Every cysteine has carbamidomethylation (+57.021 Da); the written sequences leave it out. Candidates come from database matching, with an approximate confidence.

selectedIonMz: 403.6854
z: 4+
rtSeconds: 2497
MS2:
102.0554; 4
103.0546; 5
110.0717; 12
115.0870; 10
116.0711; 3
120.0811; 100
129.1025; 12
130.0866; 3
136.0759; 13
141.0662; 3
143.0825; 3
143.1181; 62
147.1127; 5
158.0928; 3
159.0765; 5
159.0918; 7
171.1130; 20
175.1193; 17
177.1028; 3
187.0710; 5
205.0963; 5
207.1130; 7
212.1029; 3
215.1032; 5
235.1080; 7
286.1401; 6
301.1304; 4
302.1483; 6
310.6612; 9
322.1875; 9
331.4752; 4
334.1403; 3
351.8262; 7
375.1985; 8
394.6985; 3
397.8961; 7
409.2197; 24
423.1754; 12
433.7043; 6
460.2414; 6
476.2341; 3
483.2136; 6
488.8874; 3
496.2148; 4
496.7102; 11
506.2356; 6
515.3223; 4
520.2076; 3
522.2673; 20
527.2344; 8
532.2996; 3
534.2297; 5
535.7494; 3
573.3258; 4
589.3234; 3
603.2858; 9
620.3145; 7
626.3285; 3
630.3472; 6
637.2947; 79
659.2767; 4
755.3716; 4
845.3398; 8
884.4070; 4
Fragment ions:
175.1193	y1
322.1875	y2
409.2197	y3
620.3145	y5
310.6612	y5^2
488.8874	y12^3
205.0963	b2
334.1403	b3
496.7102	b8^2
331.4752	b8^3
158.0928	y1-17
506.2356	y4-17
603.2858	y5-17
302.1483	y5-17^2
177.1028	a2
496.2148	int. HKDD
102.0554	immonium E
110.0717	immonium H
120.0811	immonium F
136.0759	immonium Y
Sequence: FGEYHKDDPNSFR (secure, 99%)
Monoisotopic mass: 1610.7114 Da; Precursor error: +0.7 ppm; Backbone bonds with an ion: 7 of 12; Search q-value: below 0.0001; Order not shown by the fragments: Y4-D8, P9-N10
Probably co-isolated: AVDFAER, charge 2, m/z 404.20; its peaks: b2 171.1130, b3 286.1401, y3 375.1985, y4 522.2673, y5 637.2947

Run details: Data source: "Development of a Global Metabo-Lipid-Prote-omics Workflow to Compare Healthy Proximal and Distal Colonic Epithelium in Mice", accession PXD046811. Sample species: Mus musculus. Sample conditions: genotype: wild type; health: healthy. Proteolysis: trypsin. Tandem mass spectra were obtained on Q Exactive HF-X by means of HCD fragmentation.